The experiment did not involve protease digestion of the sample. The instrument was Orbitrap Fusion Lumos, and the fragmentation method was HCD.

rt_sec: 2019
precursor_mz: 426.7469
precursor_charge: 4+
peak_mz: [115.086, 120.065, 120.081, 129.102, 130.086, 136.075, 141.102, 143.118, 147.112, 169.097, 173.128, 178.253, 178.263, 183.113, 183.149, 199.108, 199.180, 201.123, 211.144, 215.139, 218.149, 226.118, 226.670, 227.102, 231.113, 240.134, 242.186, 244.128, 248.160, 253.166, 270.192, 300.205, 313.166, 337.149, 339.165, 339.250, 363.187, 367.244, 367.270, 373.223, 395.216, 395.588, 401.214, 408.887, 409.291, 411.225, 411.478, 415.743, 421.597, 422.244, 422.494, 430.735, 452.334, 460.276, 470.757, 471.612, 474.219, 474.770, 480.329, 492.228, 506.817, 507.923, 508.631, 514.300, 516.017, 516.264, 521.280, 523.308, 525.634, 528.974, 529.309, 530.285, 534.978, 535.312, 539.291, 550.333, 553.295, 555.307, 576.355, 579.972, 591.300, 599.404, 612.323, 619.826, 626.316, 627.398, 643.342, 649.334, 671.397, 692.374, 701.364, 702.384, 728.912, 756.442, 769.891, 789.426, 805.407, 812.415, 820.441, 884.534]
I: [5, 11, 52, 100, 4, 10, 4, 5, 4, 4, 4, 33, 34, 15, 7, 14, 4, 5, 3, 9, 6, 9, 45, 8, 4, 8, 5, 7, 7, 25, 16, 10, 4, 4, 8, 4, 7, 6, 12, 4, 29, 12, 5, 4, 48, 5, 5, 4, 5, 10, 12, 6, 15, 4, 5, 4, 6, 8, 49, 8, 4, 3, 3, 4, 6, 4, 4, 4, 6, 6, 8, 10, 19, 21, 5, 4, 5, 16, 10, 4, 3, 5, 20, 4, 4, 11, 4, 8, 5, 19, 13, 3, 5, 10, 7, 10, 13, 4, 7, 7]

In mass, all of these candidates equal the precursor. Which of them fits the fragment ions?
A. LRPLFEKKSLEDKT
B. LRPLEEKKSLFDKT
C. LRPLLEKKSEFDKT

It is A, LRPLFEKKSLEDKT. b and y ion matches: 19 for A, 10 for B and 10 for C.

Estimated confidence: secure
Assignments: imm. F = 120.081, b4 = 480.329, b2-NH3 = 253.166, b2 = 270.192, a4 = 452.334, p-NH3^4+ = 422.494, b5 = 627.398, y1 = 120.065, p-H2O^4+ = 422.244, y9-H2O^2+ = 530.285, b6 = 756.442, y8^2+ = 474.770, y4 = 492.228, b13^3+ isotope = 529.309, y2 = 248.160, y7 = 820.441, y3 = 363.187, b7 = 884.534, y4-H2O = 474.219, b3 = 367.244, b13^3+ = 528.974, y9^2+ = 539.291, b11^2+ = 671.397, b12^2+ = 728.912, a5 = 599.404, b9^2+ = 550.333, a3 = 339.250, y10^3+ = 408.887, b8^2+ = 506.817